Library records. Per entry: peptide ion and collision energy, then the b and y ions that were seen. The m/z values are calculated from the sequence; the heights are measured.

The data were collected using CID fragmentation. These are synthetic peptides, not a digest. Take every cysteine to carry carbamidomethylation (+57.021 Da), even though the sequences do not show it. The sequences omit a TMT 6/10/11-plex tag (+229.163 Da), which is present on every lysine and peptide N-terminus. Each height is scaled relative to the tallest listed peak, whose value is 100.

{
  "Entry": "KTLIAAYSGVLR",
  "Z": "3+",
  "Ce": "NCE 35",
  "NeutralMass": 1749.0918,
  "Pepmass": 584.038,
  "peak_list": {"175.119": [5, "y1"], "288.203": [1, "y2"], "294.218": [5, "b1²⁺"], "344.742": [30, "b2²⁺"], "387.271": [41, "y3"], "401.284": [100, "b3²⁺"], "444.293": [32, "y4"], "457.826": [84, "b4²⁺"], "493.344": [61, "b5²⁺"], "528.863": [60, "b6²⁺"], "531.325": [15, "y5"], "610.394": [15, "b7²⁺"], "653.910": [11, "b8²⁺"], "682.421": [61, "b9²⁺"], "688.476": [2, "b2"], "694.388": [21, "y6"], "731.955": [46, "b10²⁺"], "765.425": [24, "y7"], "788.497": [12, "b11²⁺"], "801.560": [4, "b3"], "836.462": [53, "y8"], "914.644": [1, "b4"], "949.547": [23, "y9"], "1056.718": [1, "b6"], "1062.631": [4, "y10"], "1163.678": [5, "y11"]}
}

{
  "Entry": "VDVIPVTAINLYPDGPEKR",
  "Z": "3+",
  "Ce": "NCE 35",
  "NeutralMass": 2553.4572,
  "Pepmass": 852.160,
  "peak_list": {"266.692": [12, "y2²⁺"], "329.239": [5, "b1"], "444.266": [39, "b2"], "543.334": [27, "b3"], "656.418": [100, "b4"], "661.419": [4, "y3"], "753.471": [7, "b5"], "758.472": [5, "y4"], "765.927": [4, "y11²⁺"], "801.446": [5, "y12²⁺"], "815.494": [52, "y5"], "852.539": [2, "b6"], "930.521": [5, "y6"], "950.031": [27, "y15²⁺"], "953.587": [7, "b7"], "1006.573": [20, "y16²⁺"], "1024.624": [14, "b8"], "1027.573": [66, "y7"], "1056.107": [36, "y17²⁺"], "1113.620": [18, "y18²⁺"], "1137.708": [7, "b9"], "1190.637": [32, "y8"], "1251.751": [5, "b10"], "1303.721": [5, "y9"], "1364.835": [7, "b11"], "1417.764": [7, "y10"], "1527.898": [9, "b12"], "1530.848": [4, "y11"], "1739.978": [32, "b14"], "1899.054": [2, "y15"]}
}

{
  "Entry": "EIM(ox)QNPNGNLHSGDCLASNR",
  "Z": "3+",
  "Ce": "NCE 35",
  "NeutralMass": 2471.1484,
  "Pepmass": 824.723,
  "peak_list": {"359.213": [12, "b1"], "376.194": [12, "y3"], "447.231": [12, "y4"], "472.297": [12, "b2"], "558.746": [29, "y10²⁺"], "615.288": [6, "y11²⁺"], "619.332": [12, "b3"], "700.820": [18, "y13²⁺"], "720.346": [53, "y6"], "747.391": [59, "b4"], "757.842": [12, "y14²⁺"], "790.888": [18, "b12²⁺"], "806.368": [100, "y15²⁺"], "835.373": [12, "y7"], "861.434": [47, "b5"], "863.390": [6, "y16²⁺"], "876.912": [41, "b14²⁺"], "892.394": [47, "y8"], "979.426": [76, "y9"], "1048.988": [18, "b17²⁺"], "1072.529": [6, "b7"], "1116.485": [59, "y10"], "1129.551": [6, "b8"], "1149.526": [6, "b19²⁺"], "1229.569": [6, "y11"], "1243.594": [12, "b9"], "1356.678": [24, "b10"], "1400.634": [6, "y13"]}
}

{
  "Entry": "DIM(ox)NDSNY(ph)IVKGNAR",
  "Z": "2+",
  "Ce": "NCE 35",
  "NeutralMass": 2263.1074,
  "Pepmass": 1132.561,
  "peak_list": {"345.197": [12, "b1"], "417.220": [10, "y4"], "458.281": [10, "b2"], "605.317": [4, "b3"], "672.355": [3, "y9²⁺"], "715.871": [6, "y10²⁺"], "719.360": [6, "b4"], "773.385": [3, "y11²⁺"], "774.478": [18, "y5"], "830.406": [3, "y12²⁺"], "834.386": [68, "b5"], "873.547": [12, "y6"], "903.924": [6, "y13²⁺"], "921.419": [4, "b6"], "924.454": [1, "b11²⁺"], "952.965": [3, "b12²⁺"], "960.466": [23, "y14²⁺"], "986.631": [12, "y7"], "1009.987": [3, "b13²⁺"], "1035.461": [7, "b7"], "1045.505": [14, "b14²⁺"], "1229.661": [5, "y8"], "1278.491": [3, "b8"], "1343.703": [4, "y9"], "1391.575": [4, "b9"], "1430.735": [100, "y10"], "1490.644": [5, "b10"], "1545.762": [7, "y11"], "1659.805": [5, "y12"], "1806.841": [3, "y13"], "1847.901": [5, "b11"], "1919.925": [6, "y14"]}
}

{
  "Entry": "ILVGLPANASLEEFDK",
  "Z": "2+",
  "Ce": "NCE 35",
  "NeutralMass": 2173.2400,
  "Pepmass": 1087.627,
  "peak_list": {"343.254": [9, "b1"], "376.276": [13, "y1"], "456.338": [18, "b2"], "491.303": [3, "y2"], "555.407": [23, "b3"], "612.428": [38, "b4"], "638.371": [6, "y3"], "725.512": [50, "b5"], "767.414": [6, "y4"], "893.602": [3, "b7"], "896.456": [6, "y5"], "916.504": [2, "y15²⁺"], "1007.645": [5, "b8"], "1009.540": [6, "y6"], "1096.572": [4, "y7"], "1165.714": [2, "b10"], "1167.609": [5, "y8"], "1278.798": [2, "b11"], "1281.652": [5, "y9"], "1352.690": [3, "y10"], "1407.841": [5, "b12"], "1449.742": [100, "y11"], "1536.883": [4, "b13"], "1562.826": [8, "y12"], "1619.848": [32, "y13"], "1683.952": [2, "b14"], "1718.916": [8, "y14"], "1798.979": [16, "b15"], "1832.000": [8, "y15"]}
}

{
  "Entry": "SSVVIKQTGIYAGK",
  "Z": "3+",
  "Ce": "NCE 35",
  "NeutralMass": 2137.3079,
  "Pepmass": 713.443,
  "peak_list": {"317.202": [7, "b1"], "376.276": [23, "y1"], "404.234": [9, "b2"], "433.297": [32, "y2"], "469.779": [1, "y7²⁺"], "503.303": [24, "b3"], "504.334": [42, "y3"], "533.808": [3, "y8²⁺"], "536.860": [35, "b6²⁺"], "600.889": [57, "b7²⁺"], "602.371": [34, "b4"], "651.413": [60, "b8²⁺"], "667.398": [75, "y4"], "679.924": [100, "b9²⁺"], "715.455": [6, "b5"], "736.466": [85, "b10²⁺"], "768.979": [36, "y10²⁺"], "780.482": [15, "y5"], "818.514": [84, "y11²⁺"], "837.503": [43, "y6"], "853.516": [35, "b12²⁺"], "868.048": [11, "y12²⁺"], "882.027": [14, "b13²⁺"], "911.564": [30, "y13²⁺"], "938.551": [33, "y7"], "1066.609": [14, "y8"], "1072.713": [3, "b6"], "1200.772": [2, "b7"], "1301.819": [1, "b8"], "1471.925": [2, "b10"], "1636.020": [1, "y11"], "1706.025": [1, "b12"]}
}

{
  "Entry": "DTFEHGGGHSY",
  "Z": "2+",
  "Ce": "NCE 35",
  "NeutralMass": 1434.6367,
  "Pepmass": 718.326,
  "peak_list": {"345.197": [12, "b1"], "406.172": [8, "y3"], "430.211": [4, "b5²⁺"], "446.245": [8, "b2"], "458.722": [1, "b6²⁺"], "463.194": [3, "y4"], "487.232": [7, "b7²⁺"], "495.707": [1, "y9²⁺"], "515.743": [19, "b8²⁺"], "520.215": [9, "y5"], "577.237": [31, "y6"], "584.273": [65, "b9²⁺"], "593.313": [18, "b3"], "627.789": [100, "b10²⁺"], "722.356": [11, "b4"], "843.338": [3, "y8"], "859.415": [42, "b5"], "916.436": [12, "b6"], "973.458": [13, "b7"], "990.406": [6, "y9"], "1030.479": [26, "b8"], "1091.454": [8, "y10"]}
}

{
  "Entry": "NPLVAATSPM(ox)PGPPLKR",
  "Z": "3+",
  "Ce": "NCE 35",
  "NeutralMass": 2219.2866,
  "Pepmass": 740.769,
  "peak_list": {"344.213": [50, "b1"], "497.324": [50, "y7²⁺"], "554.350": [17, "b3"], "619.368": [50, "y9²⁺"], "653.418": [50, "b4"], "713.408": [67, "y11²⁺"], "724.456": [33, "b5"], "784.445": [17, "y13²⁺"], "795.493": [17, "b6"], "896.588": [17, "y6"], "939.048": [100, "y16²⁺"], "983.572": [17, "b8"], "993.641": [33, "y7"]}
}

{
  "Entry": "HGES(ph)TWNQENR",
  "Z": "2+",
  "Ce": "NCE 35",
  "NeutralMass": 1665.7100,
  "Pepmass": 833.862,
  "peak_list": {"289.162": [26, "y2"], "367.229": [48, "b1"], "411.173": [3, "b5²⁺"], "418.204": [5, "y3"], "424.251": [9, "b2"], "474.220": [2, "y7²⁺"], "504.213": [8, "b6²⁺"], "546.263": [24, "y4"], "553.293": [70, "b3"], "557.719": [2, "y8²⁺"], "561.234": [21, "b7²⁺"], "622.241": [86, "y9²⁺"], "625.264": [6, "b8²⁺"], "650.751": [18, "y10²⁺"], "660.306": [73, "y5"], "689.785": [13, "b9²⁺"], "720.292": [9, "b4"], "746.806": [32, "b10²⁺"], "821.339": [6, "b5"], "846.385": [24, "y6"], "947.433": [100, "y7"], "1007.419": [3, "b6"], "1114.431": [28, "y8"], "1121.461": [4, "b7"], "1249.520": [12, "b8"], "1300.495": [24, "y10"], "1378.563": [36, "b9"], "1492.606": [16, "b10"]}
}

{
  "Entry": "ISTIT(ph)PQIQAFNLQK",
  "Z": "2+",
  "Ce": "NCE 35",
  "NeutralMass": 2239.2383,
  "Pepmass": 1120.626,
  "peak_list": {"343.254": [8, "b1"], "376.276": [13, "y1"], "430.286": [5, "b2"], "504.334": [4, "y2"], "531.334": [6, "b3"], "539.316": [1, "y7²⁺"], "617.418": [4, "y3"], "644.418": [7, "b4"], "659.888": [4, "y9²⁺"], "708.414": [3, "y10²⁺"], "731.461": [12, "y4"], "798.921": [6, "y11²⁺"], "825.432": [3, "b5"], "855.463": [5, "y12²⁺"], "878.530": [11, "y5"], "905.987": [9, "y13²⁺"], "922.485": [9, "b6"], "949.567": [15, "y6"], "1050.543": [10, "b7"], "1077.625": [41, "y7"], "1163.627": [4, "b8"], "1190.709": [8, "y8"], "1291.686": [3, "b9"], "1318.768": [4, "y9"], "1362.723": [3, "b10"], "1415.821": [100, "y10"], "1509.792": [1, "b11"], "1596.835": [2, "y11"], "1623.834": [2, "b12"], "1709.919": [1, "y12"], "1810.967": [1, "y13"], "1864.977": [3, "b14"], "1897.999": [2, "y14"]}
}

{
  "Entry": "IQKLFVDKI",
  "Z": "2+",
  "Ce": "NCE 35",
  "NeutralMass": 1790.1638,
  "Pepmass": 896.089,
  "peak_list": {"343.254": [7, "b1"], "352.231": [1, "y4²⁺"], "471.313": [5, "b2"], "482.307": [3, "y6²⁺"], "489.360": [76, "y2"], "544.865": [4, "b5²⁺"], "594.399": [7, "b6²⁺"], "604.387": [8, "y3"], "651.913": [34, "b7²⁺"], "703.455": [14, "y4"], "724.966": [17, "y8²⁺"], "828.571": [22, "b3"], "830.542": [43, "b8²⁺"], "850.524": [36, "y5"], "941.655": [10, "b4"], "963.608": [10, "y6"], "1088.723": [10, "b5"], "1187.792": [16, "b6"], "1302.819": [100, "b7"], "1320.865": [8, "y7"], "1448.924": [13, "y8"]}
}

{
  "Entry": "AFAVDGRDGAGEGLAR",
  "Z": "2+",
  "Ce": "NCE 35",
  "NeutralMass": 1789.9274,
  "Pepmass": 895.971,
  "peak_list": {"301.207": [4, "b1"], "359.240": [1, "y3"], "416.262": [22, "y4"], "448.276": [5, "b2"], "519.313": [6, "b3"], "529.771": [17, "y11²⁺"], "531.282": [2, "b8²⁺"], "545.304": [4, "y5"], "559.793": [1, "b9²⁺"], "587.284": [3, "y12²⁺"], "595.312": [1, "b10²⁺"], "602.326": [4, "y6"], "618.381": [8, "b4"], "623.823": [3, "b11²⁺"], "636.818": [4, "y13²⁺"], "672.337": [4, "y14²⁺"], "673.363": [5, "y7"], "688.344": [5, "b12²⁺"], "716.855": [3, "b13²⁺"], "730.384": [70, "y8"], "733.408": [100, "b5"], "745.871": [5, "y15²⁺"], "773.397": [7, "b14²⁺"], "790.430": [4, "b6"], "808.915": [20, "b15²⁺"], "845.411": [32, "y9"], "946.531": [8, "b7"], "1001.512": [3, "y10"], "1058.534": [56, "y11"], "1061.558": [56, "b8"], "1173.561": [2, "y12"], "1189.616": [3, "b10"], "1246.638": [5, "b11"], "1375.680": [22, "b12"], "1432.702": [1, "b13"], "1545.786": [3, "b14"], "1616.823": [12, "b15"]}
}

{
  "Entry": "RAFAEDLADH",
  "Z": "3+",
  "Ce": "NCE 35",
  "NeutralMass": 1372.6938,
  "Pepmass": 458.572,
  "peak_list": {"156.077": [8, "y1"], "271.104": [3, "y2"], "338.211": [1, "b4²⁺"], "342.141": [3, "y3"], "386.271": [1, "b1"], "402.732": [7, "b5²⁺"], "516.787": [7, "b7²⁺"], "552.306": [13, "b8²⁺"], "570.252": [1, "y5"], "609.819": [100, "b9²⁺"]}
}